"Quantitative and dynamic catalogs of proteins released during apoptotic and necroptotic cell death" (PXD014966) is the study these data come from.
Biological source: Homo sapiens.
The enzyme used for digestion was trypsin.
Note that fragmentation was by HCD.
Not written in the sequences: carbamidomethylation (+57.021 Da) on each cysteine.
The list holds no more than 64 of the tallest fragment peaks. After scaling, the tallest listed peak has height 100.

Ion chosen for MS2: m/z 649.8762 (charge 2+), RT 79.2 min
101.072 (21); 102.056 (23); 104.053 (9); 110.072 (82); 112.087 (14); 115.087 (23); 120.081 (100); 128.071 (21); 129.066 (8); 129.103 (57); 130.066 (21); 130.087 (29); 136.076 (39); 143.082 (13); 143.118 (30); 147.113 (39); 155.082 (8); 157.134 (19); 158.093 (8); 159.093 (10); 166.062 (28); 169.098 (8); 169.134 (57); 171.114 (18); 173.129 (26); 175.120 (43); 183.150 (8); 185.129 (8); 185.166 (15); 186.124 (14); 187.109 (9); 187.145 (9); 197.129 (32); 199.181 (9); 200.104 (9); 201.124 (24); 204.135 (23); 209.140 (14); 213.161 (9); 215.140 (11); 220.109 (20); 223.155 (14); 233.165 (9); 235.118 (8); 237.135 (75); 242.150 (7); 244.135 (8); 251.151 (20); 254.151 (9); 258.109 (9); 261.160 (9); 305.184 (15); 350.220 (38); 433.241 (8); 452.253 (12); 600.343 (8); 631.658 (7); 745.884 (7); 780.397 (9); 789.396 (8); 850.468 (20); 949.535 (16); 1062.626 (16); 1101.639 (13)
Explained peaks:
ion	m/z
y1	147.113
y2	204.135
y3	305.184
y4	452.253
y8	850.468
y9	949.535
y10	1062.626
y11(2+)	600.343
b2	237.135
b3	350.220
y1-H2O	129.103
y1-NH3	130.087
y2-H2O	186.124
y2-NH3	187.109
a2	209.140
Imm-H	110.072
Imm-F	120.081
Best match: VHLVGIDIFTGK
Conf.: 0.99
Modifications: none; Explained intensity: 43%; Cleavages seen: 8 of 11; Precursor neutral mass: 1297.738 Da